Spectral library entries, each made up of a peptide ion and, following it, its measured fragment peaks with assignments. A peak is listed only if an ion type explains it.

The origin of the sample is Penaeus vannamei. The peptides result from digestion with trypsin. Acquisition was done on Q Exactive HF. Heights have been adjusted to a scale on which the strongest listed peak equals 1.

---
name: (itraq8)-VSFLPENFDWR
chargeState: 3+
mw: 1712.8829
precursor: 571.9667
mass_to_charge: [159.091,175.119,361.197,404.274,473.295,491.307,610.379,620.363,638.375,737.336,751.465,866.374,963.428]
intensity: [0.16,0.24,1.00,0.51,0.52,0.42,0.27,0.43,0.55,0.21,0.14,0.16,0.59]
ion: ["immonium W","y1","y2","b1","b2-H2O","b2","a3","b3-H2O","b3","y5","b4","y6","y7"]
Posterior probability: 99%

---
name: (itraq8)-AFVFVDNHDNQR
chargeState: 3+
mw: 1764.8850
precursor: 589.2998
mass_to_charge: [110.071,175.119,215.102,335.155,376.243,417.220,495.318,523.311,532.247,594.384,622.381,669.305,769.450,783.346,881.348,898.374,997.444]
intensity: [1.00,0.48,0.10,0.16,0.54,0.25,0.15,0.72,0.22,0.09,0.51,0.13,0.23,0.17,0.08,0.21,0.15]
ion: ["immonium H","y1","int. VD","y5²⁺","b1","y3","a2","b2","y4","a3","b3","y5","b4","y6","y7-NH3","y7","y8"]
Posterior probability: 99%

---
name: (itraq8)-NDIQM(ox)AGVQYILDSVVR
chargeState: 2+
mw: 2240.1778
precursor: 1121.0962
mass_to_charge: [136.075,175.119,419.249,460.287,534.276,575.311,619.378,647.361,775.420,1092.586,1248.694,1319.731,1402.761,1643.900]
intensity: [0.11,0.48,0.32,0.80,1.00,0.08,0.08,0.20,0.24,0.14,0.13,0.15,0.14,0.14]
ion: ["immonium Y","y1","b1","y4","b2","y5","a3","b3","b4","y9","y11","y12","y13-CH4SO","y15-CH4SO"]
Posterior probability: 99%